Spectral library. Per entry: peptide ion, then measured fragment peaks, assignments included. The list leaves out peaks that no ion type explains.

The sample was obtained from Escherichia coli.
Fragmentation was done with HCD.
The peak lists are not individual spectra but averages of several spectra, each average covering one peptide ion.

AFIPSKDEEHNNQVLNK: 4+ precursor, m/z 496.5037
* 191.117	100 (a2)
* 551.272	83 (y14^3+)
* 219.113	61 (b2)
* 778.388	52 (y13^2+ 13C)
* 777.877	45 (y13^2+)
* 261.155	40 (y2)
* 826.403	32 (y14^2+)
* 147.113	27 (y1)
* 374.239	21 (y3)
* 734.365	17 (y12^2+)
* 670.314	16 (y11^2+)
* 244.129	14 (y2-NH3)
* 357.213	14 (y3-NH3)
* 829.456	13 (y7)
* 473.309	12 (y4)
* 769.367	11 (y13-NH3^2+)
* 817.894	10 (y14-NH3^2+)
P(correct): 99%